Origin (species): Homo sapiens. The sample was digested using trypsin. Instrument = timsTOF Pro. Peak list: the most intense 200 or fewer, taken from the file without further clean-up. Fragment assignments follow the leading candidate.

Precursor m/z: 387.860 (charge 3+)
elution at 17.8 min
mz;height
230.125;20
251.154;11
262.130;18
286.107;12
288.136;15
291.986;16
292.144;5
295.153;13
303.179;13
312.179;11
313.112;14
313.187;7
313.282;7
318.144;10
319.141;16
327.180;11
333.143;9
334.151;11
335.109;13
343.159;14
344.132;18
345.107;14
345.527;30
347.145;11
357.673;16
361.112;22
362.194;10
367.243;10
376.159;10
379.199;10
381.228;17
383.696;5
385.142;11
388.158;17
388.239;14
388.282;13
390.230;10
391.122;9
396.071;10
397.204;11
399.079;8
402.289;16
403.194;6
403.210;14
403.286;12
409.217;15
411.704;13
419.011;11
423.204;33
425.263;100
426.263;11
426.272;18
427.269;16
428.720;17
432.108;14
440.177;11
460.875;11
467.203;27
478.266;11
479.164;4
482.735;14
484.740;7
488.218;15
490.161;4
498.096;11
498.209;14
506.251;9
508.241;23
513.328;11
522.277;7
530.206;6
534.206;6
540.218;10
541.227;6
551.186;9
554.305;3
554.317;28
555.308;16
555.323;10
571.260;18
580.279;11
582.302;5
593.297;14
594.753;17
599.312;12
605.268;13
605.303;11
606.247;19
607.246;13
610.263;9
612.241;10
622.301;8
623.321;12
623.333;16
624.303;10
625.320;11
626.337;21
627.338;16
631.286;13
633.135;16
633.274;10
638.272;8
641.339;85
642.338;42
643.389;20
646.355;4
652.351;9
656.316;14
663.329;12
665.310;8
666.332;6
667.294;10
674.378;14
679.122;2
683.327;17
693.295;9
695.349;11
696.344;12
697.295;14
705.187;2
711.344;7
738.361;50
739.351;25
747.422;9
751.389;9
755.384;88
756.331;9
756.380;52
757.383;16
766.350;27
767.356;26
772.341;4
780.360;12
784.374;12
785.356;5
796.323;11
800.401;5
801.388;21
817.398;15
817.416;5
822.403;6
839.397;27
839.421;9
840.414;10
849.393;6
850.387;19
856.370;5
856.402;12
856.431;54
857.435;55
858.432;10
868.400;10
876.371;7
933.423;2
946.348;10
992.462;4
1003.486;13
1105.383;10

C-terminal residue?
Arginine [R].

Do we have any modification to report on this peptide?
None.

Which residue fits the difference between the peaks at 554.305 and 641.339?
A gap of 87.034 fits serine (S), residue mass 87.032.

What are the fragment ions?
{"425.263": "y3", "755.384": "y6", "641.339": "y5", "857.435": "y7 isotope", "856.431": "y7", "756.380": "y6 isotope", "738.361": "y6-NH3", "642.338": "y5 isotope", "839.397": "y7-NH3", "428.720": "y7++", "757.383": "y6 2nd isotope", "288.136": "b3-H2O", "295.153": "y2-NH3", "623.321": "y5-H2O", "312.179": "y2", "426.263": "y3 isotope", "858.432": "y7 2nd isotope", "554.305": "y4"}

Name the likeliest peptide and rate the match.
ASFTNSELHR - very strong

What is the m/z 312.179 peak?
At m/z 312.179: y2, corresponding to the last 2 residues (HR), charge 1+.

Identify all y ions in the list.
y2, y3, y4, y5, y6 and y7.

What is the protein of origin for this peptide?
Tyrosine-protein phosphatase non-receptor type 23 (PTPN23, Q9H3S7), residues 508 to 517.

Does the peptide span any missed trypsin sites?
No.